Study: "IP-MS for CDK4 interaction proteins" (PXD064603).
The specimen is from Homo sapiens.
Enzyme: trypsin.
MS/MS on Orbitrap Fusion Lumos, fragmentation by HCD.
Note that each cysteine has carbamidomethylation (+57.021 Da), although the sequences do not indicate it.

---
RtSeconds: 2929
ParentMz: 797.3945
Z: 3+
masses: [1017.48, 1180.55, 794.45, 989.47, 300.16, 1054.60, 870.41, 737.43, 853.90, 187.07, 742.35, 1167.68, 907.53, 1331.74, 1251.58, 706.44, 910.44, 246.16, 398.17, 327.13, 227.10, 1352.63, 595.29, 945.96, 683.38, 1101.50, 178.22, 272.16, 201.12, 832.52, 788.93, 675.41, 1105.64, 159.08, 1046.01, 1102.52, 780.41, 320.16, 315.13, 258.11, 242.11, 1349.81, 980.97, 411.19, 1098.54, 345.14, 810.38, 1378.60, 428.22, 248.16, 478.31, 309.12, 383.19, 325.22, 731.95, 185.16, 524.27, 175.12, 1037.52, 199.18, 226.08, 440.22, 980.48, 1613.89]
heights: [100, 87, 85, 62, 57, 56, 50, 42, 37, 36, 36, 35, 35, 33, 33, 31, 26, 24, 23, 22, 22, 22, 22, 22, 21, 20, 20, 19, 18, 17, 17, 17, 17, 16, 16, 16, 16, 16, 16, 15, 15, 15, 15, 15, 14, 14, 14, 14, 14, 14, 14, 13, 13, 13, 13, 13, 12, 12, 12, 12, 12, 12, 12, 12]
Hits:
1. QEAASTGPGMEPETTATTILASVK: 0.60
2. something else: 0.40
Annotation:
258.11	b2+
832.52	y8+
1105.64	y11+
1331.74	y13+